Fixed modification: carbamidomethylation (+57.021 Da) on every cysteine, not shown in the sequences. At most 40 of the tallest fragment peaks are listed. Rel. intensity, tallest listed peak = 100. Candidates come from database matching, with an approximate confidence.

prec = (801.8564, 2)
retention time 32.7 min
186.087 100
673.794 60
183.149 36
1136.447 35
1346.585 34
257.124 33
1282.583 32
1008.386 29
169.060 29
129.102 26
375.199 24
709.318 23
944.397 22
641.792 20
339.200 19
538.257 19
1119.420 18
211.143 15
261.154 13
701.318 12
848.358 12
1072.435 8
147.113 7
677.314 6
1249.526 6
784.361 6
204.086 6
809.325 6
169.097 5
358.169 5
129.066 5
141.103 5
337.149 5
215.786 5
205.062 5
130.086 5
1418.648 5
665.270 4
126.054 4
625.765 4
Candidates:
1) GQAPIQCM[Oxidation]YYNNK (prob. 0.99)
Modified residues: oxidation on M8; Precursor mass error: +1.0 ppm; Explained intensity: 91%; Neutral mass: 1601.698 Da; Order taken from the database: G1-Q2
Peak identities:
mz,ion
147.11,y1
261.15,y2
375.20,y3
538.26,y4
701.32,y5
848.36,y6
1008.39,y7
1136.45,y8
1249.53,y9
1346.59,y10
673.79,y10(2+)
709.32,y11(2+)
186.09,b2
257.12,b3
129.10,y1-H2O
130.09,y1-NH3
358.17,y3-NH3
784.36,y6-CH4SO
1119.42,y8-NH3
1282.58,y10-CH4SO
641.79,y10-CH4SO(2+)
677.31,y11-CH4SO(2+)
169.06,b2-NH3
337.15,b4-NH3
141.10,AP-CO internal
169.10,AP internal
183.15,PI-CO internal
211.14,PI internal
339.20,PIQ internal
809.33,PIQCM[Oxidation]Y internal

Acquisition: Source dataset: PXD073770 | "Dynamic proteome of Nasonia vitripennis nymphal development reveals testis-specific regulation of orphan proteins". The biological material was derived from Nasonia vitripennis. Digest: trypsin. The mass spectrometer used for acquisition was Q Exactive HF.